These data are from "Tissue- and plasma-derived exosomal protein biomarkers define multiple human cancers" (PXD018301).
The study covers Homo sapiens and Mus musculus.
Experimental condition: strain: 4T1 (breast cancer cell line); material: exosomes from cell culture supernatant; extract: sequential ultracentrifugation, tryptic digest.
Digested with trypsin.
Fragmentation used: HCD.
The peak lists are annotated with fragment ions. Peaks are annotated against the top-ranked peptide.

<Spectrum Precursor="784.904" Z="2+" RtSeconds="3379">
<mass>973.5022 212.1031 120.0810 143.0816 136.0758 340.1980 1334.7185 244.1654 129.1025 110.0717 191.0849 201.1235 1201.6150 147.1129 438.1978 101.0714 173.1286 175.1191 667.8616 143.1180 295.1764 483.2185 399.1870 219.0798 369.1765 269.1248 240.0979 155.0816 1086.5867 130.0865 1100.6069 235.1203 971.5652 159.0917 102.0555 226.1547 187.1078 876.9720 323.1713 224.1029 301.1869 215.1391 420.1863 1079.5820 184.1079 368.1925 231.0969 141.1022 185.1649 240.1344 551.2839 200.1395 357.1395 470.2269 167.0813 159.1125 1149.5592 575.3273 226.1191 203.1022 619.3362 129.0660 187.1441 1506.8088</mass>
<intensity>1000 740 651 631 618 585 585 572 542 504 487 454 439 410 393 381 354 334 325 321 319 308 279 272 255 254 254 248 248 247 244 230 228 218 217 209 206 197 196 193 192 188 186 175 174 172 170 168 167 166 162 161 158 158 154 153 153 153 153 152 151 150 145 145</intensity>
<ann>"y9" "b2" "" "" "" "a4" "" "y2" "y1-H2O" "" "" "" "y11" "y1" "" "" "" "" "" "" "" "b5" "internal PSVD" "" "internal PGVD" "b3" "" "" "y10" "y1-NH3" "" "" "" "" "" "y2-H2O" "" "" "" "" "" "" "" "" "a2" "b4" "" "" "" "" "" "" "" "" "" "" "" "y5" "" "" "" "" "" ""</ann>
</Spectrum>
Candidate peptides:
  (cam)-GPGVDLPSVDLSMPK (70%)
Neutral mass: 1567.793 Da